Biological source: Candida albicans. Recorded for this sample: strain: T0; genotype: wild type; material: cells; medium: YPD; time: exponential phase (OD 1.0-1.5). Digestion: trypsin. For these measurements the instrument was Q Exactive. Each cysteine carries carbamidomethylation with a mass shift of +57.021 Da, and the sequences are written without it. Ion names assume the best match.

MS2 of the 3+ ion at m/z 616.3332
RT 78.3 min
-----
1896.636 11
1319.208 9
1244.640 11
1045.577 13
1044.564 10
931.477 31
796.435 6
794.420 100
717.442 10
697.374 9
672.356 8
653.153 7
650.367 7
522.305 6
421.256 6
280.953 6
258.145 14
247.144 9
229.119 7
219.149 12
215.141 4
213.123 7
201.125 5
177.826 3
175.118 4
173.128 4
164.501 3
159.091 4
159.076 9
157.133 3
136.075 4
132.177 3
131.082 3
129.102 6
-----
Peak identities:
175.118,y1+ +R
421.256,y3+ +VF
697.374,y5+ +FE
794.420,y6+ +P
931.477,y7+ +H
1044.564,y8+ +L
1244.640,y10+ +EA
672.356,y11++ +V
159.076,b2+ +TG
258.145,b3+ +V
131.082,a2+
201.125,int VE-CO
219.149,int VF-CO
229.119,int VE
247.144,int VF
Proposed sequence: TGVFVVEALHPFEVFR
Confidence: very high
Modifications: none; Chemical formula: C89H131N21O22; Intensity explained: 67%; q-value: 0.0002; Taxon: Candida albicans; Observed mass: 1845.978 Da